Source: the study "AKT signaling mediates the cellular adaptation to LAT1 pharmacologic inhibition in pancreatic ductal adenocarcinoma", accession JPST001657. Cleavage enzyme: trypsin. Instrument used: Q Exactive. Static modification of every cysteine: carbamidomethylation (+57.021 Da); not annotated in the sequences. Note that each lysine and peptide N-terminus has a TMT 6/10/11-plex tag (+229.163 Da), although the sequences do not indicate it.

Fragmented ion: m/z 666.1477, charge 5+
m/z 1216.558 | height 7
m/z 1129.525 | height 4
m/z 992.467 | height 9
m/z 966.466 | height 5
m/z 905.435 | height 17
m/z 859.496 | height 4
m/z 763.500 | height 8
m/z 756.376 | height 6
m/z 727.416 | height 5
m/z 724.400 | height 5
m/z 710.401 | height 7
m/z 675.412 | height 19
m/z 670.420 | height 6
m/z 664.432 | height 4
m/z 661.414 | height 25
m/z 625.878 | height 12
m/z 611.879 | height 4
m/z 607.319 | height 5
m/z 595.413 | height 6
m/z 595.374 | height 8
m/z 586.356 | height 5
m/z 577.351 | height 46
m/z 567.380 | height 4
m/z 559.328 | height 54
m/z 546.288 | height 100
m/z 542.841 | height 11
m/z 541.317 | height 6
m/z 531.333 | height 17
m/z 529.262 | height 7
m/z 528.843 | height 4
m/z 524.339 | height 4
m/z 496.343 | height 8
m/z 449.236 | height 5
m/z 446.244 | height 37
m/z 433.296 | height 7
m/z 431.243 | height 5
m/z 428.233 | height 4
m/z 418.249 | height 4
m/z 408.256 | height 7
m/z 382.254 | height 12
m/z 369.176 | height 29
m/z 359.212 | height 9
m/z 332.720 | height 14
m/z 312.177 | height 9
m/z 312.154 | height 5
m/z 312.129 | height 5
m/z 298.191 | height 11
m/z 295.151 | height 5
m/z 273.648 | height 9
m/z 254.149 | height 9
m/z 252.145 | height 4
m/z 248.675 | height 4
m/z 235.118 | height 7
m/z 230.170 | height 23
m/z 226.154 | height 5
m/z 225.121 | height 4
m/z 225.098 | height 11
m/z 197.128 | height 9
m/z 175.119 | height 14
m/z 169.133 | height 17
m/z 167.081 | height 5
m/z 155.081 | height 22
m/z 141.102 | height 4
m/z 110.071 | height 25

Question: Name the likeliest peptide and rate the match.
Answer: {"ESIPAKS[Phospho]PVPGVDPVVSHSPFDPHHR": 0.99}

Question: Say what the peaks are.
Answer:
mz,ion
175.12,y(1)
312.18,y(2)
449.24,y(3)
225.12,y(3)++
546.29,y(4)
273.65,y(4)++
905.44,y(7)
992.47,y(8)
1129.53,y(9)
1216.56,y(10)
756.38,y(13)++
359.21,b(1)
446.24,b(2)
559.33,b(3)
727.42,b(5)
542.84,b(6)++
724.40,b(9)++
295.15,y(2)-NH3
529.26,y(4)-NH3
428.23,b(2)-H2O
541.32,b(3)-H2O
577.35,b(7)-H3PO4++
625.88,b(8)-H3PO4++
675.41,b(9)-H3PO4++
859.50,b(13)-H3PO4++
418.25,a(2)
531.33,a(3)
155.08,int PG
169.13,int PV-CO
197.13,int PV
225.10,int SH
235.12,int PH
254.15,int VPG
312.13,int SHS
312.15,int VDP
369.18,int PGVD
607.32,int PVVSHS
110.07,imm H
230.17,intact tag

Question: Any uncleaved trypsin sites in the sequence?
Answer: 1 skipped, after K6.

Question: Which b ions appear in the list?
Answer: b1, b2, b3, b5, b6 and b9.

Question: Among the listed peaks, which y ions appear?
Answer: y1, y2, y3, y4, y7, y8, y9, y10 and y13.